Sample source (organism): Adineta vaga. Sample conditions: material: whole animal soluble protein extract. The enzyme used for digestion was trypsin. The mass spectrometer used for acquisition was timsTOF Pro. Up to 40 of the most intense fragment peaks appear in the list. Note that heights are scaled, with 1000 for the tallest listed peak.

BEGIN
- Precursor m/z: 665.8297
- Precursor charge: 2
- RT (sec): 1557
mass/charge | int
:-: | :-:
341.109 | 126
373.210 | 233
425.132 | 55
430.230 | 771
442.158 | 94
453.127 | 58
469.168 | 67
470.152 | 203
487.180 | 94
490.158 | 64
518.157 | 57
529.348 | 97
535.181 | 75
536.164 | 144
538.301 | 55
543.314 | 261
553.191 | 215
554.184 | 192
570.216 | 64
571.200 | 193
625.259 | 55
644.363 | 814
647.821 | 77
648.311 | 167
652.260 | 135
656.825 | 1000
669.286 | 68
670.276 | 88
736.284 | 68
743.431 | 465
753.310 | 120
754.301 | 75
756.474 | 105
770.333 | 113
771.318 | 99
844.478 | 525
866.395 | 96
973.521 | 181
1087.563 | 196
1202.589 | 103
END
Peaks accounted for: {"373.21": "y3 +PEK", "430.23": "y4 +G", "543.31": "y5 +I", "644.36": "y6 +T", "743.43": "y7 +V", "844.48": "y8 +T", "973.52": "y9 +E", "1087.56": "y10 +N", "1202.59": "y11 +D", "487.18": "b4", "341.11": "b3-NH3", "469.17": "b4-H2O", "470.15": "b4-NH3", "570.22": "b5-H2O", "571.20": "b5-NH3", "669.29": "b6-H2O", "770.33": "b7-H2O", "771.32": "b7-NH3", "656.83": "prec-H2O++"}
Top hit: QDNETVTIGPEK (99%)
Chemical formula: C55H91N15O23; Precursor error: +2.7 ppm; Matched intensity: 73%; Backbone bonds with an ion: 9 of 11; Order not shown by the fragments: P10-K12